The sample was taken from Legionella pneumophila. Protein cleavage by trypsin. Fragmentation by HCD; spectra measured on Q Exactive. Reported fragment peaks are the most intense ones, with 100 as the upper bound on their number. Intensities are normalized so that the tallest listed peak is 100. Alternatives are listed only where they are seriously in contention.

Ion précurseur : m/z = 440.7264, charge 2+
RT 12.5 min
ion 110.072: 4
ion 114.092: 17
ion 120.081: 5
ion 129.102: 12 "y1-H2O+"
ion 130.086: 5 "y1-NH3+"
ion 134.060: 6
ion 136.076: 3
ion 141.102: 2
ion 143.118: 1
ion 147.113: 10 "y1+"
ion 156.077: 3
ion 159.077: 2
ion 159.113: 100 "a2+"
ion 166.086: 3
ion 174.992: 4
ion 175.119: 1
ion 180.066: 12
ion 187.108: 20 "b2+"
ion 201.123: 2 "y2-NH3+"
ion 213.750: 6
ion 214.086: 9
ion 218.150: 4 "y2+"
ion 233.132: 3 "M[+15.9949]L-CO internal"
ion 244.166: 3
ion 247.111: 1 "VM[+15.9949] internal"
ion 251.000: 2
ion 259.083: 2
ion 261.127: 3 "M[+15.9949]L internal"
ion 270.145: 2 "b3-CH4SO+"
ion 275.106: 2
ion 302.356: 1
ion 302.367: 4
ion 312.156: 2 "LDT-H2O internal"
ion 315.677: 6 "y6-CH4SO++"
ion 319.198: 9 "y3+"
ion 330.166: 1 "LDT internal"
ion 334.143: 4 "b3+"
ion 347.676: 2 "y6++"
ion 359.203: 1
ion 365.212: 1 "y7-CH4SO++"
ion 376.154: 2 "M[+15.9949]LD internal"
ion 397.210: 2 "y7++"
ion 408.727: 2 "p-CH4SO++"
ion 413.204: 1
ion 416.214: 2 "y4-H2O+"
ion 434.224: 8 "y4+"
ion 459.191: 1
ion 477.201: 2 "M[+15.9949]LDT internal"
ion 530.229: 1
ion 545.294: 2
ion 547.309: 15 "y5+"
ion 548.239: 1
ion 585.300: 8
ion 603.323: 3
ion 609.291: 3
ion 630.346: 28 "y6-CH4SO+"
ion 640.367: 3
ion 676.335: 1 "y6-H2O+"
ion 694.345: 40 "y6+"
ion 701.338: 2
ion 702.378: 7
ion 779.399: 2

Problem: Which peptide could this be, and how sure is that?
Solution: SVM[+15.9949]LDTAK
Posterior probability: 0.99
Other candidates: none

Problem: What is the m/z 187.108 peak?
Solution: m/z 187.108 = b2+; the first 2 residues (SV), charge 1+.